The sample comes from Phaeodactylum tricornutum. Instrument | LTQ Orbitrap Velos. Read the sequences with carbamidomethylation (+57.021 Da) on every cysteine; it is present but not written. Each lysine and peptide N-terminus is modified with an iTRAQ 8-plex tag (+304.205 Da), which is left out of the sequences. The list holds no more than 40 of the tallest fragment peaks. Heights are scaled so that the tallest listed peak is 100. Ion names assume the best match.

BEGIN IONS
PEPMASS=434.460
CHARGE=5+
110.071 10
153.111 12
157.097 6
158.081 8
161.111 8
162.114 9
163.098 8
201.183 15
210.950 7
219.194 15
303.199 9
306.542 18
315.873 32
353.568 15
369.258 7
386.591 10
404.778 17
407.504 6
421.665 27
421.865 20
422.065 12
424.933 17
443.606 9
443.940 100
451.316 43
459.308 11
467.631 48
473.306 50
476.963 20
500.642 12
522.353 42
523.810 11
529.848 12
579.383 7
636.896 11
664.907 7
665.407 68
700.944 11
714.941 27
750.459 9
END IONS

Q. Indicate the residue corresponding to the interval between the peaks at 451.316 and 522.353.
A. The peaks are 71.037 apart, matching alanine (A) with residue mass 71.037.

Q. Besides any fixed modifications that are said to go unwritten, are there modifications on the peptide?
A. Yes, the peptide carries oxidation on M10.

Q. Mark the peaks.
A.
110.071 → immonium H
157.097 → internal-GV
315.873 → b3+++
353.568 → b4+++
369.258 → b1++
386.591 → b5+++
404.778 → b2++
421.665 → p-CH4SO^5
421.865 → p-CH4SO^5 isotope
422.065 → p-CH4SO^5 2nd isotope
424.933 → b6+++
443.940 → b7+++
451.316 → y1
473.306 → b3++
476.963 → b8+++
500.642 → b9+++
522.353 → y2
529.848 → b4++
579.383 → b5++
636.896 → b6++
665.407 → b7++
714.941 → b8++
750.459 → b9++

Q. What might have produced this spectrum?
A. KAHIVDGVAM[+15.9949]AK
Reliability: 99%

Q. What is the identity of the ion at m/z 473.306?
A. At m/z 473.306: b3++, corresponding to the first 3 residues (KAH), charge 2+.

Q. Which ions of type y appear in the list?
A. y1 and y2.

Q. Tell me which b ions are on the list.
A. b1, b2, b3, b4, b5, b6, b7, b8 and b9.